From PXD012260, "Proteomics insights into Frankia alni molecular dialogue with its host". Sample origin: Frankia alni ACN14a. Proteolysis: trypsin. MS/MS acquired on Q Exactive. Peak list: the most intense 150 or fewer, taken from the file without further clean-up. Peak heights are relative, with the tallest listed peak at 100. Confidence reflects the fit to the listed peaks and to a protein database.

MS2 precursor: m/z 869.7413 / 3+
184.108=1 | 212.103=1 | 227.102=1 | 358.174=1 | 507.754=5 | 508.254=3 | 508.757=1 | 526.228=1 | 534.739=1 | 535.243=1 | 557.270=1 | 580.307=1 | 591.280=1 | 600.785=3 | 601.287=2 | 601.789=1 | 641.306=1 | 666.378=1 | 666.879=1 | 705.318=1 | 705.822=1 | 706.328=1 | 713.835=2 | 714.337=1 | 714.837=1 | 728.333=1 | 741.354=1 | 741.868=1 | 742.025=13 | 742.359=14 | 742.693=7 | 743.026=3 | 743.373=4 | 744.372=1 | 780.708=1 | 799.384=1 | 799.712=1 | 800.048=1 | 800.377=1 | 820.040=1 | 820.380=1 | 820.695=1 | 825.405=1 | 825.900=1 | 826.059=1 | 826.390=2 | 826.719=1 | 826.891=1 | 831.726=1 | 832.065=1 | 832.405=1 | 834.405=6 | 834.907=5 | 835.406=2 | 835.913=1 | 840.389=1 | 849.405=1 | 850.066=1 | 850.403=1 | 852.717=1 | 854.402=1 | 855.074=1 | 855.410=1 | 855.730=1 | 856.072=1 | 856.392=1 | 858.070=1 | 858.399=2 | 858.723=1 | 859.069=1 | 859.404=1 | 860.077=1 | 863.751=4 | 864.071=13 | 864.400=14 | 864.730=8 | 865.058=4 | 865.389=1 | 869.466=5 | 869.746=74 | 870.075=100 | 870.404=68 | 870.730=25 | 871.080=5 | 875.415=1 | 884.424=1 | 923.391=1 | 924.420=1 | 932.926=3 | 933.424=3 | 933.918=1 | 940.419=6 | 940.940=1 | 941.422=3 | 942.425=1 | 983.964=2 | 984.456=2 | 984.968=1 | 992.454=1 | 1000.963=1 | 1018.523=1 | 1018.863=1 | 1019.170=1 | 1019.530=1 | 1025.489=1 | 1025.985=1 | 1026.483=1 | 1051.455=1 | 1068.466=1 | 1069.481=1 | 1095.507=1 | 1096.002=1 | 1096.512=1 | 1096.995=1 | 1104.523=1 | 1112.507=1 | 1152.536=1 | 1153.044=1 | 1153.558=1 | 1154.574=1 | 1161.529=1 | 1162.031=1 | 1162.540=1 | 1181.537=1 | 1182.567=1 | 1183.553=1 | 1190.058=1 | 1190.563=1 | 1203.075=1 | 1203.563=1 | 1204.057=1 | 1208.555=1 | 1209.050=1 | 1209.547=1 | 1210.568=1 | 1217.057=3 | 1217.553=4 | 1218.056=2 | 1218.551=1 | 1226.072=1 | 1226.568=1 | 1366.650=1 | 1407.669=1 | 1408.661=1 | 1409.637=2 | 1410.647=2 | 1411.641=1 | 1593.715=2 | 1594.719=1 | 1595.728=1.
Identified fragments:
580.307 → y4
743.373 → y5 +Y
858.399 → y6 +D
507.754 → y7²⁺ +R
600.785 → y9²⁺ +AD
713.835 → y11²⁺ +PE
834.405 → y13²⁺ +QI
983.964 → y16²⁺ +SPD
831.726 → y21³⁺
212.103 → b2 +NP
641.306 → b6
728.333 → b7 +S
940.419 → b9 +PD
1068.466 → b10 +Q
534.739 → b10²⁺
591.280 → b11²⁺ +I
1407.669 → b13 +PE
1593.715 → b15 +AD
875.415 → b16²⁺ +R
932.926 → b17²⁺ +D
1096.002 → b19²⁺ +YY
1152.536 → b20²⁺ +L
1217.057 → b21²⁺ +E
840.389 → y6-H2O
1112.507 → y8-NH3
1182.567 → y9-H2O
1183.553 → y9-NH3
1409.637 → y11-NH3
705.318 → y11-NH3²⁺
825.405 → y13-H2O²⁺
825.900 → y13-NH3²⁺
1161.529 → y19-NH3²⁺
1190.058 → y20-NH3²⁺
923.391 → b9-NH3
1051.455 → b10-NH3
526.228 → b10-NH3²⁺
924.420 → b17-NH3²⁺
1208.555 → b21-NH3²⁺
184.108 → a2
864.071 → prec-NH3³⁺
869.746 → prec³⁺
227.102 → int PE
508.254 → y7²⁺ isotope
508.757 → y7²⁺ 2nd isotope
535.243 → b10²⁺ isotope
601.287 → y9²⁺ isotope
601.789 → y9²⁺ 2nd isotope
705.822 → y11-NH3²⁺ isotope
706.328 → y11-NH3²⁺ 2nd isotope
714.337 → y11²⁺ isotope
714.837 → y11²⁺ 2nd isotope
744.372 → y5 isotope
832.065 → y21³⁺ isotope
832.405 → y21³⁺ 2nd isotope
834.907 → y13²⁺ isotope
835.406 → y13²⁺ 2nd isotope
835.913 → y13²⁺ 3rd isotope
859.404 → y6 isotope
864.400 → prec-NH3³⁺ isotope
864.730 → prec-NH3³⁺ 2nd isotope
865.058 → prec-NH3³⁺ 3rd isotope
870.075 → prec³⁺ isotope
870.404 → prec³⁺ 2nd isotope
933.424 → b17²⁺ isotope
933.918 → b17²⁺ 2nd isotope
941.422 → b9 isotope
942.425 → b9 2nd isotope
1096.512 → b19²⁺ isotope
1153.044 → b20²⁺ isotope
1162.031 → y19-NH3²⁺ isotope
1162.540 → y19-NH3²⁺ 2nd isotope
1190.563 → y20-NH3²⁺ isotope
1209.050 → b21-NH3²⁺ isotope
1209.547 → b21-NH3²⁺ 2nd isotope
1217.553 → b21²⁺ isotope
1218.056 → b21²⁺ 2nd isotope
1218.551 → b21²⁺ 3rd isotope
1408.661 → b13 isotope
1410.647 → y11-NH3 isotope
1411.641 → y11-NH3 2nd isotope
1594.719 → b15 isotope
1595.728 → b15 2nd isotope
Assignment: NPGDTRSPDQIPEADRDYYLER
Reliability: near certain
Other contenders: none close
Modifications: none; Formula: C110H167N33O41; Mass error: +0.9 ppm; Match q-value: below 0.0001; Protein match: succinate dehydrogenase (sdhA, Q0RE27); Residues: 306-327